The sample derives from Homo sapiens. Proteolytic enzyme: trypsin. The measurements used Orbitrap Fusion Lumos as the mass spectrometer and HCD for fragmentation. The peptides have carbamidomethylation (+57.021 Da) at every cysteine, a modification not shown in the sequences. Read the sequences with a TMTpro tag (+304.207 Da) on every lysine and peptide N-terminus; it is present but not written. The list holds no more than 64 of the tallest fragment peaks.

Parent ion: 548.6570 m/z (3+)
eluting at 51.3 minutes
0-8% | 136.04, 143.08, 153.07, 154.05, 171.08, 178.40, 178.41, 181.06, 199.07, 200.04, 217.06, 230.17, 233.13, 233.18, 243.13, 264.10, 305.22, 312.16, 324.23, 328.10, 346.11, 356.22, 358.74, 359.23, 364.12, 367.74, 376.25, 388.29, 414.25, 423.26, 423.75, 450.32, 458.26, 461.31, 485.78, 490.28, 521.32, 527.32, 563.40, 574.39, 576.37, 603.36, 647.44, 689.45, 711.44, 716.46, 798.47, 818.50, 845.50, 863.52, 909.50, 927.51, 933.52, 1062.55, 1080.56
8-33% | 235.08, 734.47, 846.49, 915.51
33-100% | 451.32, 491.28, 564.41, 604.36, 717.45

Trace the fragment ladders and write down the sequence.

A neutral mass of 1642.949 Da follows from the precursor at m/z 548.6570 with charge 3+.

In the y series, reading runs from the C-terminus and begins at water plus a proton (19.018):
y1 451.32: +432.30 = K(+304.21)
y2 564.41: +113.09 = L/I
y3 711.44: +147.03 = M(+15.99)
y4 798.47: +87.03 = S
y5 927.51: +129.04 = E
Subtract the last y ion from the whole peptide (MH+): 716.45 = a stretch that the mass alone does not identify

b ladder from the N-terminus, baseline proton = 1.007:
b1 376.25: +375.24 = A with the terminal +304.21
b2 491.28: +115.03 = D
b3 604.36: +113.08 = L/I
b4 717.45: +113.09 = L/I
b5 846.49: +129.04 = E
b6 933.52: +87.03 = S
b7 1080.56: +147.04 = M(+15.99)
Between the last b ion and the whole peptide (MH+ - H2O): 545.39 = maybe K(+304.21) + L/I; order not shown

The peptide ADLIESM(+15.99)LK is the match, with a theoretical mass of 1642.946 Da. The steps do not tell L from I, so the letters chosen there are not shown by the ladders.

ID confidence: 0.99
Fragment assignments: int. SM(+15.99)-H2O (217.06); int. SM(+15.99) (235.08); int. IE (243.13); intact tag (305.22); y3-CH4SO++ (324.23); int. ESM(+15.99)-H2O (346.11); y3++ (356.22); int. ESM(+15.99) (364.12); b1 (376.25); y1 (451.32); b2 (491.28); precursor-CH4SO+++ (527.32); y2 (564.41); a3 (576.37); b3 (604.36); y3-CH4SO (647.44); a4 (689.45); y3 (711.44); b4 (717.45); y4-CH4SO (734.47); y4 (798.47); a5 (818.50); b5 (846.49); y5-CH4SO (863.52); y5-H2O (909.50); b6-H2O (915.51); y5 (927.51); b6 (933.52); b7-H2O (1062.55); b7 (1080.56)